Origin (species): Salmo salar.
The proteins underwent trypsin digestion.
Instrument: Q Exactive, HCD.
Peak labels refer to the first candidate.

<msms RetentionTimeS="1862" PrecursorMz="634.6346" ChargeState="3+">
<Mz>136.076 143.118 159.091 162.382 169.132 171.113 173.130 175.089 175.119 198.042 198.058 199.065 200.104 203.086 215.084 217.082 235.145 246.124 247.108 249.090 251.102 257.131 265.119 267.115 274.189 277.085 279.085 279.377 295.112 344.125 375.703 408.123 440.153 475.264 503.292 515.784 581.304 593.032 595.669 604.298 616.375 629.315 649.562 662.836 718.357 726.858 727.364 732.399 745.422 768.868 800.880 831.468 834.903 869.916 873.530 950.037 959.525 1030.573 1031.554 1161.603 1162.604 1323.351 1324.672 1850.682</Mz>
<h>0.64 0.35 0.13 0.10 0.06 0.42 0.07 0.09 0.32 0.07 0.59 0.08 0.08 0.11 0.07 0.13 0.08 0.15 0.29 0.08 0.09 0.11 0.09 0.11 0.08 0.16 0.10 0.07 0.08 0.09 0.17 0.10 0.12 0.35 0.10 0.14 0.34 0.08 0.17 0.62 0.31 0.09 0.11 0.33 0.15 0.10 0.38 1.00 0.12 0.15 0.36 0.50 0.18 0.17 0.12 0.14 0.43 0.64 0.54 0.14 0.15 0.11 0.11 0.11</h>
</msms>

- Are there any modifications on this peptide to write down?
  Yes. Modification(s): oxidation on M4.

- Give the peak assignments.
  136.076 -> Y immonium, 143.118 -> a2, 171.113 -> b2, 175.089 -> internal AM-CO, 175.119 -> y1, 200.104 -> internal AQ, 203.086 -> internal AM, 249.090 -> internal M(ox)E-CO, 267.115 -> internal YM-CO, 277.085 -> internal M(ox)E, 279.085 -> internal MM(ox), 295.112 -> internal YM, 408.123 -> internal MM(ox)E, 475.264 -> y4, 515.784 -> y9^2, 581.304 -> y10^2, 604.298 -> y5, 662.836 -> y11^2, 718.357 -> y12-H2O^2, 727.364 -> y12^2, 732.399 -> y6, 800.880 -> y13^2, 831.468 -> y7, 959.525 -> y8, 1030.573 -> y9, 1161.603 -> y10, 1162.604 -> y10 iso1, 1324.672 -> y11

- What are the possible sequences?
  VAMM(ox)EYMAQVKETAQR, probability 0.95

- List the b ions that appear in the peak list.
  b2.

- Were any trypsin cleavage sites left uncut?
  The peptide has 1, after K11.

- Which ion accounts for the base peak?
  Assignment for m/z 732.399: y6, i.e. the last 6 residues (KETAQR), charge 1+.